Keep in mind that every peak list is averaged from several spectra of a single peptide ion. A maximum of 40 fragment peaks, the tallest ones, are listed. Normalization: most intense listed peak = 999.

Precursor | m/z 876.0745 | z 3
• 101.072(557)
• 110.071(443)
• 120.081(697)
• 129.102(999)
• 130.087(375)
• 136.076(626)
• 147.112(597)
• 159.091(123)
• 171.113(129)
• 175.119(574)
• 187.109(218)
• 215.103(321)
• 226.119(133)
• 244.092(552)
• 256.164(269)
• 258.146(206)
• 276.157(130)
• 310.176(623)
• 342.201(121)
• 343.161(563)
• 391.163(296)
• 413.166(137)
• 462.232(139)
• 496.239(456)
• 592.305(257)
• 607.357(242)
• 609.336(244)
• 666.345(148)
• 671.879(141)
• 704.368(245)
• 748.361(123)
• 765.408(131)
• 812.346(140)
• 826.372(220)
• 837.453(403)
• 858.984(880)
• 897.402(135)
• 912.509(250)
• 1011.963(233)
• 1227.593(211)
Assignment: VDQFLTQSN(deam)IDHTVNSC(cam)AVGEYK
Estimated confidence: 75%
Other candidates: VDQFLTQSNIDHTVN(deam)SC(cam)AVGEYK, 10%
Localization is not certain.
Protein match: Ascorbate-specific PTS system EIIB component (ulaB, P69822)
Peak annotations (top candidate):
• 101.072(557) imm. Q
• 110.071(443) imm. H
• 120.081(697) imm. F
• 129.102(999) y1-H2O
• 130.087(375) y1-NH3
• 136.076(626) imm. Y
• 147.112(597) y1
• 159.091(123) n/a
• 171.113(129) int. AV
• 175.119(574) n/a
• 187.109(218) a2
• 215.103(321) b2
• 226.119(133) n/a
• 244.092(552) int. DQ
• 256.164(269) n/a
• 258.146(206) n/a
• 276.157(130) n/a
• 310.176(623) y2
• 342.201(121) n/a
• 343.161(563) b3
• 391.163(296) int. DQF
• 413.166(137) n/a
• 462.232(139) n/a
• 496.239(456) y4
• 592.305(257) n/a
• 607.357(242) n/a
• 609.336(244) n/a
• 666.345(148) y6
• 671.879(141) n/a
• 704.368(245) b6
• 748.361(123) n/a
• 765.408(131) n/a
• 812.346(140) n/a
• 826.372(220) y7
• 837.453(403) n/a
• 858.984(880) n/a
• 897.402(135) n/a
• 912.509(250) n/a
• 1011.963(233) n/a
• 1227.593(211) n/a

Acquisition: The sample was sourced from Escherichia coli. Ions fragmented via HCD.